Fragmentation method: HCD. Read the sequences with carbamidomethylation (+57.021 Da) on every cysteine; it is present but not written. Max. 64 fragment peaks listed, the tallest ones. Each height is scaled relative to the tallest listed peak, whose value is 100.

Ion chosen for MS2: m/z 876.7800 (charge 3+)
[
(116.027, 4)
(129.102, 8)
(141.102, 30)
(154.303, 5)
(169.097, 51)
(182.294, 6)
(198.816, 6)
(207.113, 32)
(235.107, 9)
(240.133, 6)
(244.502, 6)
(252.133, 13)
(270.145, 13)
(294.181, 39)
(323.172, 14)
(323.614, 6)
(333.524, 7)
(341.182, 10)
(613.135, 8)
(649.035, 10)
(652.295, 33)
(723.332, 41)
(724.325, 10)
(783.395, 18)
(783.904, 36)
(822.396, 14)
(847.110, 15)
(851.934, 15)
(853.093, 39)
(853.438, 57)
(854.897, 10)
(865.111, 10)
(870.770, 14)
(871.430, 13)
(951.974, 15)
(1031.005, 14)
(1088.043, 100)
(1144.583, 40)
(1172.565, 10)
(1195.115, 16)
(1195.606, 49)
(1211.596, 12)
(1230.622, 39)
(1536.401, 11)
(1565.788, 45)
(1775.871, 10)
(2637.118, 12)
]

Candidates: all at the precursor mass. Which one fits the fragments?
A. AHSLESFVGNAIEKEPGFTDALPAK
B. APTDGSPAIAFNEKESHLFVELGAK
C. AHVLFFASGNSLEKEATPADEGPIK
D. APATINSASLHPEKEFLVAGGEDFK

Answer: D
Matches (b and y ions) = 1 for A, 3 for B, 1 for C and 17 for D.

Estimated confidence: 0.99
Peak identities: 294.18 y2, 652.30 y6, 723.33 y7, 822.40 y8, 1211.60 y11, 1565.79 y14, 783.40 y14++, 851.93 y15++, 951.97 y17++, 1031.01 y19++, 1088.04 y20++, 1144.58 y21++, 1195.12 y22++, 1230.62 y23++, 169.10 b2, 240.13 b3, 341.18 b4, 129.10 y1-H2O, 323.17 b4-H2O, 141.10 a2, 870.77 prec-H2O+++, 252.13 int PAT-H2O, 270.15 int PAT